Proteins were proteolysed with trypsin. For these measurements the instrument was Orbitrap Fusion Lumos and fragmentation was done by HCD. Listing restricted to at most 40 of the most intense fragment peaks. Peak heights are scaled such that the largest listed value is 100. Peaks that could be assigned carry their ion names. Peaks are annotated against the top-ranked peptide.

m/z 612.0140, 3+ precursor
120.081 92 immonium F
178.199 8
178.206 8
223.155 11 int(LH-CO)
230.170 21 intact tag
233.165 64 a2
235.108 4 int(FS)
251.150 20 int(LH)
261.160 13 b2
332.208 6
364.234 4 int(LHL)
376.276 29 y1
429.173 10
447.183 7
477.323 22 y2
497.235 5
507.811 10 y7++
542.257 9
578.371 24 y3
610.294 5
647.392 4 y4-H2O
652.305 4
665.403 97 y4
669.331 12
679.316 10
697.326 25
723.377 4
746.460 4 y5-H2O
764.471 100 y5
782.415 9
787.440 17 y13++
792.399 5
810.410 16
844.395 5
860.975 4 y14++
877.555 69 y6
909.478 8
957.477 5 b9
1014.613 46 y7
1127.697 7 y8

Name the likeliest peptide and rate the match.
#1 LFSGSNTLHLVSTTK[TMT6plex] (99%)

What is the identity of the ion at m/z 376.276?
The annotation at m/z 376.276 is y1, which stands for the last residue (K), charge 1+.

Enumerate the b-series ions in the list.
b2 and b9.

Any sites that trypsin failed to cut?
There are none.

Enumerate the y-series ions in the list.
y1, y2, y3, y4, y5, y6, y7, y8, y13 and y14.